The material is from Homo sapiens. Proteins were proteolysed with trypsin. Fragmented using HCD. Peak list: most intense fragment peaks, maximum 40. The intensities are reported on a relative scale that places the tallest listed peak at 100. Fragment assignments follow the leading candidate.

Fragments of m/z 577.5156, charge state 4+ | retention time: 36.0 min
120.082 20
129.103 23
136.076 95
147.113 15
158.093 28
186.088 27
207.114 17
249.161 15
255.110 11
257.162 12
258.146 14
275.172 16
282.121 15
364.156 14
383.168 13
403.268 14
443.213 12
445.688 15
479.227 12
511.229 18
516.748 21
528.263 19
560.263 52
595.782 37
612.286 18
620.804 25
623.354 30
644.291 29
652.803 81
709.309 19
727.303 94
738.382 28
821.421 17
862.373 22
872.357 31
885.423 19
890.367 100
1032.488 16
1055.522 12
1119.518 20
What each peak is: 120.08 imm. F | 129.10 y1-H2O | 136.08 imm. Y | 147.11 y1 | 158.09 int NA-CO | 186.09 int NA | 257.16 y2-H2O | 258.15 y2-NH3 | 275.17 y2 | 282.12 b3 | 364.16 b7 2+ | 383.17 b4 | 403.27 y3 | 443.21 y7 2+ | 445.69 b8 2+ | 511.23 b5 | 516.75 y8 2+ | 528.26 y9-CH4SO 2+ | 560.26 y9 2+ | 595.78 y10 2+ | 620.80 y11-CH4SO 2+ | 623.35 y5 | 644.29 y11-NH3 2+ | 652.80 y11 2+ | 727.30 b7 | 738.38 y6 | 821.42 y7-CH4SO | 862.37 a8 | 872.36 b8-H2O | 885.42 y7 | 890.37 b8 | 1032.49 y8 | 1055.52 y9-CH4SO | 1119.52 y9
Sequence: SGHTQTDYINASFM[Oxidation]DGYKQK 0.99
PTMs: oxidation on M14 | Chemical formula: C99H147N27O35S | Bond coverage: 15 of 19 | Measured neutral mass: 2306.033 Da | Residues the ladder does not order: S1-H3, T6-D7, G16-Y17